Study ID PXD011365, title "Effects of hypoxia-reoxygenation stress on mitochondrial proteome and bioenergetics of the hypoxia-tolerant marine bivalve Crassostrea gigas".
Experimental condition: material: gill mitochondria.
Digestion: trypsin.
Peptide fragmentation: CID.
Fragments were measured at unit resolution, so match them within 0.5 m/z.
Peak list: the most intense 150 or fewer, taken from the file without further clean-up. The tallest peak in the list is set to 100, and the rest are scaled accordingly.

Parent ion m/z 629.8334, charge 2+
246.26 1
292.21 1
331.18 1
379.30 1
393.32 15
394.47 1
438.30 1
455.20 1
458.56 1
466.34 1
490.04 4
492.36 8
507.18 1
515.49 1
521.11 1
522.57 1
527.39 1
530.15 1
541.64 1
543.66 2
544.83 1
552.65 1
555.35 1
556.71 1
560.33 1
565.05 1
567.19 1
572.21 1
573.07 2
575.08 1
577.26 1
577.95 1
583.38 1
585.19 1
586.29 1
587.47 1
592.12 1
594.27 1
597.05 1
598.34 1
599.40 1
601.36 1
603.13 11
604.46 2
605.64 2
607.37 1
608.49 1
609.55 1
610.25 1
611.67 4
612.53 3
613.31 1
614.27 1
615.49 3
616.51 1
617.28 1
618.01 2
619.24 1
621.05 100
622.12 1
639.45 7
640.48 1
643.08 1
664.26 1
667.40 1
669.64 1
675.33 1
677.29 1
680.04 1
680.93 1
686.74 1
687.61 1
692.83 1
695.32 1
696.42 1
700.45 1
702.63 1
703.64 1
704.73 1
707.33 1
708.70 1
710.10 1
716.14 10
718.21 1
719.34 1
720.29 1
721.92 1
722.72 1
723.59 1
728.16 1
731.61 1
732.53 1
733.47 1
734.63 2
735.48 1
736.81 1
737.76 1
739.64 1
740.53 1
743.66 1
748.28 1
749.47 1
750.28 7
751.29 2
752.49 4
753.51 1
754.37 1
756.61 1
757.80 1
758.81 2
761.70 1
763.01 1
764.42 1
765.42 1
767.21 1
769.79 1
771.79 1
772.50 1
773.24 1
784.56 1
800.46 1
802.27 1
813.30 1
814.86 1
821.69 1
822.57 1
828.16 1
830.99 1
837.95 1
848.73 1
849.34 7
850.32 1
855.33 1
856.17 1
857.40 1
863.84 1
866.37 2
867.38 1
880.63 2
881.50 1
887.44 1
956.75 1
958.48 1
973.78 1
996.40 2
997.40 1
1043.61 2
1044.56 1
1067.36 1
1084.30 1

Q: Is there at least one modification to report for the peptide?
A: None to report.

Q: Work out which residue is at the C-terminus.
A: Arginine, written R.

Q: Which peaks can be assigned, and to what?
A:
393.32 → y(3) +FAR
492.36 → y(4) +V
639.45 → y(5) +F
752.49 → y(6) +L
750.28 → b(6)-NH3
849.34 → b(7)-NH3
621.05 → p-H2O 2+
394.47 → y(3) M+1
640.48 → y(5) M+1
751.29 → b(6)-NH3 M+1
753.51 → y(6) M+1
850.32 → b(7)-NH3 M+1

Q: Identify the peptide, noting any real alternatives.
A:
1. QSYQLFVFAR 0.99

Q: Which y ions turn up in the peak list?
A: y3, y4, y5 and y6.